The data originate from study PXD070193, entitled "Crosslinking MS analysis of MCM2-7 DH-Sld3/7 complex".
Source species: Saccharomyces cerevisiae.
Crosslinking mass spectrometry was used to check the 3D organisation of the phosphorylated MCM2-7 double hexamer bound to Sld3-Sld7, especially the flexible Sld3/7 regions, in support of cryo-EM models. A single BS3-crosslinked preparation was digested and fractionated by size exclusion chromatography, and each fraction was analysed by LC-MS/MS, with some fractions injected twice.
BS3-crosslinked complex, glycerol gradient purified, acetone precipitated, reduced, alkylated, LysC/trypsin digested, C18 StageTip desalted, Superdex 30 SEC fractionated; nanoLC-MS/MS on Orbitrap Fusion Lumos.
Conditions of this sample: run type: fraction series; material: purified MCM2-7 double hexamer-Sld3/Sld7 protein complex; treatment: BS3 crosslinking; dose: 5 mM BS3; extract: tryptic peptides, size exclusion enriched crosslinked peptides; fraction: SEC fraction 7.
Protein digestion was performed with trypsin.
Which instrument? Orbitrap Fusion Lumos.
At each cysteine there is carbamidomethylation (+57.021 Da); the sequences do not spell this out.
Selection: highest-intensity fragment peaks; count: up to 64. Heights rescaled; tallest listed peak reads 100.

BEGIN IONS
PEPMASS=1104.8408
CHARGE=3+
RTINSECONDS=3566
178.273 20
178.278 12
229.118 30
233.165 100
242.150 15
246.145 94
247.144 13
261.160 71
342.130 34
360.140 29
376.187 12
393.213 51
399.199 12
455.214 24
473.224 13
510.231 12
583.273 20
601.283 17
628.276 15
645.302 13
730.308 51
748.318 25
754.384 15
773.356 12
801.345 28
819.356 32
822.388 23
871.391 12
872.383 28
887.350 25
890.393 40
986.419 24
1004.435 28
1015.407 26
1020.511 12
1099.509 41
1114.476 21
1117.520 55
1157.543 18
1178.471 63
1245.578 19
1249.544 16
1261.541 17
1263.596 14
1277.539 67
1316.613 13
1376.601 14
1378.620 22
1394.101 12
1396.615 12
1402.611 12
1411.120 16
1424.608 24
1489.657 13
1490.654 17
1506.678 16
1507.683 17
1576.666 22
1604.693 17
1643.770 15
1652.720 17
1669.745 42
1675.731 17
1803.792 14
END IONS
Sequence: ETELQM[+15.9949]AANLQANNVYQDNERDQEVFLN - 99%
PTMs: oxidation on M6
Formula: C138H214N40O53S
Precursor error: +0.2 ppm
Share of listed intensity explained: 69%
Bond coverage: 18 of 27
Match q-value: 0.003
Source protein: DNA replication licensing factor MCM6 (MCM6, P53091)
Organism: Saccharomyces cerevisiae
Observed mass: 3311.501 Da
Annotation: 233.165 = internal-FL-28, 246.145 = y2, 261.160 = internal-FL, 1117.520 = b10, 730.308 = b6-18, 393.213 = y3, 1669.745 = y13, 1099.509 = b10-18, 890.393 = b8, 342.130 = b3-18, 819.356 = b7, 229.118 = y2-17, 360.140 = b3, 801.345 = b7-18, 872.383 = b8-18, 1004.435 = b9, 748.318 = b6, 455.214 = b4-18, 986.419 = b9-18, 1378.620 = y11, 583.273 = b5-18, 1245.578 = b11, 1652.720 = y13-17, 1490.654 = y12-17+i, 1507.683 = y12+i, 601.283 = b5, 1506.678 = y12, 1411.120 = b24^2, 1643.770 = b15, 242.150 = internal-LQ, 1263.596 = y10, 1489.657 = y12-17, 473.224 = b4, 247.144 = internal-VF, 1316.613 = b12, 1402.611 = b24-17^2, 399.199 = internal-ANNV, 376.187 = y3-17, 1020.511 = y8